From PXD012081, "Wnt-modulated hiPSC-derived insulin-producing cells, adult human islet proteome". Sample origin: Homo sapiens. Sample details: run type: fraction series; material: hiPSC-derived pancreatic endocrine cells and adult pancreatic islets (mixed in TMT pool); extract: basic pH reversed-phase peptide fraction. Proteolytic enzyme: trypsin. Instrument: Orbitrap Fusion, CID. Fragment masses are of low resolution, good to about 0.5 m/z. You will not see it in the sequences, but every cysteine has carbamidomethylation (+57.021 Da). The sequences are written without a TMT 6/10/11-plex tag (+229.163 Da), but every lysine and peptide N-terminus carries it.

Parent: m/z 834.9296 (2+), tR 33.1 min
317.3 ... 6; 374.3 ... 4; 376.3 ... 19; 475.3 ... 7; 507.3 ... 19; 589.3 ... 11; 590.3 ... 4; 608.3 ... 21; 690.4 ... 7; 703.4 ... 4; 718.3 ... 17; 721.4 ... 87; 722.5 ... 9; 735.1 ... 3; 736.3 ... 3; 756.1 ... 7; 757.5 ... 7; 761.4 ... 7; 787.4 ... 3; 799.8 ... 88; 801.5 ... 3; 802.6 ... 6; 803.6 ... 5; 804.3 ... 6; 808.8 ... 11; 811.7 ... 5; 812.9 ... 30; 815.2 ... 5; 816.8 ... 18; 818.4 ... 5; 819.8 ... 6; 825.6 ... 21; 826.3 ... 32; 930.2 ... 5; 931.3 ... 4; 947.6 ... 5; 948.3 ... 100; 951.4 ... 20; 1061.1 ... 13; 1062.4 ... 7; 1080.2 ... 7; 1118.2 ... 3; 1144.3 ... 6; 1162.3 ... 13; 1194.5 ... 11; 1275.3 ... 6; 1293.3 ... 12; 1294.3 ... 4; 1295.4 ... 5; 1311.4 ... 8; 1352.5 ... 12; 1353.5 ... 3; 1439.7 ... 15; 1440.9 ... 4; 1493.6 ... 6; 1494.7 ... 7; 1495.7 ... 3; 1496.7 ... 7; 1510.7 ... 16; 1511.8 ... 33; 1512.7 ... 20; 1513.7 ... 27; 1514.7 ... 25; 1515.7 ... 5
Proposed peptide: SGTNEDDLTMK
Est. probability: 0.99
Mods: only the fixed ones; Chemical formula: C63[13C]8H119N15[15N]2O26S; Calculated mass: 1667.8442 Da; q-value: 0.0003; Source protein: DNA-directed RNA polymerase III subunit RPC1 (POLR3A, O14802); Taxon: Homo sapiens; Measured neutral mass: 1667.845 Da
Peaks accounted for:
m/z 376.3: y1
m/z 507.3: y2
m/z 608.3: y3
m/z 721.4: y4
m/z 951.4: y6
m/z 1194.5: y8
m/z 1295.4: y9
m/z 1352.5: y10
m/z 374.3: b2
m/z 475.3: b3
m/z 589.3: b4
m/z 718.3: b5
m/z 948.3: b7
m/z 1162.3: b9
m/z 1293.3: b10
m/z 703.4: y4-H2O
m/z 818.4: y5-H2O
m/z 815.2: b6-H2O
m/z 930.2: b7-H2O
m/z 690.4: a5
m/z 826.3: precursor-H2O²⁺
m/z 722.5: y4 isotope
m/z 1294.3: b10 isotope
m/z 1353.5: y10 isotope